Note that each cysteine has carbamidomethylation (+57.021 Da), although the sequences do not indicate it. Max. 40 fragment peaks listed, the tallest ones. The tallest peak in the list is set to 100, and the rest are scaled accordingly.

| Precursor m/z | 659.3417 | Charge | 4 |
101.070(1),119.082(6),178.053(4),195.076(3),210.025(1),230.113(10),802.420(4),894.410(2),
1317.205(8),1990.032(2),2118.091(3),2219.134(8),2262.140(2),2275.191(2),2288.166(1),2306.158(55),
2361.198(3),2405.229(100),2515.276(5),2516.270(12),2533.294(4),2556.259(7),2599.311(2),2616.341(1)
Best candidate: TQVSTQAEQLRRQLTPYAQRME [probable]
Molecular formula: C110H184N36O37S; Precursor mass error: +1.3 ppm; Matched intensity: 85%; Bonds covered: 7 of 21; Source protein: Apolipoprotein A-IV (APOA4, P06727); Protein positions: 144-165; Protein's organism: Homo sapiens; Observed mass: 2633.338 Da; Residues the ladder does not order: A7-T15, P16-E22
Marked peaks:
| m/z | ion |
|---|---|
| 101.07 | imm. Q |
| 230.11 | b2 |
| 802.42 | y20(3+) |
| 894.41 | y7 |
| 1990.03 | y16 |
| 2118.09 | y17 |
| 2219.13 | y18 |
| 2288.17 | y19-H2O |
| 2306.16 | y19 |
| 2405.23 | y20 |
| 2515.28 | y21-H2O |
| 2516.27 | y21-NH3 |
| 2533.29 | y21 |

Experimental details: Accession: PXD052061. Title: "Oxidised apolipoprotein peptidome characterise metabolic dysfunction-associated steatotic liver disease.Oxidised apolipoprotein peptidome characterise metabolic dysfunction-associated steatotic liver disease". The sample was sourced from Homo sapiens. Experimental condition: material: serum. The workflow contained no protease digestion step. Instrument = Q Exactive.